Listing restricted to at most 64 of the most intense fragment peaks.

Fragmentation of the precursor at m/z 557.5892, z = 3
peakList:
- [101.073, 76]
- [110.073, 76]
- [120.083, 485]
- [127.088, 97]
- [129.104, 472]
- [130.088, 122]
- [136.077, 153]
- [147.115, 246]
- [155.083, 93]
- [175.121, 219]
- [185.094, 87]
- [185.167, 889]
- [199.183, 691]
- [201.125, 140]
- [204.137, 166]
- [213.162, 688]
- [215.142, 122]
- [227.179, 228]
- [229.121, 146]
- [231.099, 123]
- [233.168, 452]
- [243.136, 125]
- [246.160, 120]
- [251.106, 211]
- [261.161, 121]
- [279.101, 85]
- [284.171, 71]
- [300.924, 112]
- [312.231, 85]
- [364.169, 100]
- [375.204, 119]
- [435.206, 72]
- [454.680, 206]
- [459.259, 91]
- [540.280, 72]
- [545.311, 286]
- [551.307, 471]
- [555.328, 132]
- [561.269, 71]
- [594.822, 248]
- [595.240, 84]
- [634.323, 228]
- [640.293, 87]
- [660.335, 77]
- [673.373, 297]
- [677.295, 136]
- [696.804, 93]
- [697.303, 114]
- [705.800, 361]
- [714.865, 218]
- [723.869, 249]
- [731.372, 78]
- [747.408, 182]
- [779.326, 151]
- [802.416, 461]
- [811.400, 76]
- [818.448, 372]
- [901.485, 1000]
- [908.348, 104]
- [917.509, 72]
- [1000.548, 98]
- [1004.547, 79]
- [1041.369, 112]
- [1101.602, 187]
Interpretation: IFGPSKDW[Oxidation]EC[Carbamidomethyl]AC[Carbamidomethyl]GK
Probability: 0.70
Measured neutral mass: 1669.746 Da
Labelled peaks: {"F immonium": 120.083, "y1-18": 129.104, "a2": 233.168, "y12^2": 705.800, "y1": 147.115, "y7-18^2": 454.680, "y2": 204.137, "y13^2": 779.326, "y11^2": 677.295, "y1-17": 130.088, "b2": 261.161, "y12-18^2 M+1": 697.303, "y7-18": 908.348, "y3": 364.169, "y12-18^2": 696.804, "y5": 595.240, "y4": 435.206}

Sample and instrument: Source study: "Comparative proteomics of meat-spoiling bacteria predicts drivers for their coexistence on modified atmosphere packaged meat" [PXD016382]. The sample: material: bacterial cells; medium: meat simulation medium; time: exponential growth phase. Digestion: trypsin. The mass spectrometer used was Q Exactive HF-X, with HCD as the fragmentation method.